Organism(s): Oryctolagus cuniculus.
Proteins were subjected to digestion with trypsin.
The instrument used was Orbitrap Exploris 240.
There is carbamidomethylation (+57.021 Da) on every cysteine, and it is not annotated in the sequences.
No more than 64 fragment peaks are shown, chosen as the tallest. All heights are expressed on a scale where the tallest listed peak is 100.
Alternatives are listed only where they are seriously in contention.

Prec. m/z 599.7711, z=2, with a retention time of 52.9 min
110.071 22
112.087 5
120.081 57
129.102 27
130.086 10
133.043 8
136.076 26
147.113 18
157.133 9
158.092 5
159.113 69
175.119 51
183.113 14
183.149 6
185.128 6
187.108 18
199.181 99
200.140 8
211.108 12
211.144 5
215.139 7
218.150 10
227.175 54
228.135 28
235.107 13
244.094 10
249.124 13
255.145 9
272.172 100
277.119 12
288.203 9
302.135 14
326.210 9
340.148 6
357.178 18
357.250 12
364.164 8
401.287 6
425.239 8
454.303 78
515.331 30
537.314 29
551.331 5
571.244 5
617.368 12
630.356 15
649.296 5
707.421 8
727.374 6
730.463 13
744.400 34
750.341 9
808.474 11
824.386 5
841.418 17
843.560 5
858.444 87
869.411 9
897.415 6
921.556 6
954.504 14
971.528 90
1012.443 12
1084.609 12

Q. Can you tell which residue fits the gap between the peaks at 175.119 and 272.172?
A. Here the gap is 97.053, a match for proline (P) with its residue mass of 97.053.

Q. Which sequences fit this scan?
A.
* SVDFTDFDPR	99%

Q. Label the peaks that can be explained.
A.
112.087	imm(R-NH3)
120.081	imm(F)
158.092	y1-NH3
159.113	a2
175.119	y1
187.108	b2
255.145	y2-NH3
272.172	y2
302.135	b3
649.296	y5
750.341	y6
897.415	y7
1012.443	y8
Looks chimeric with: LNEILYPPLK (2+), giving y1 147.113, b2 228.135, b3 357.178, y3 357.250, y4 454.303, y5 617.368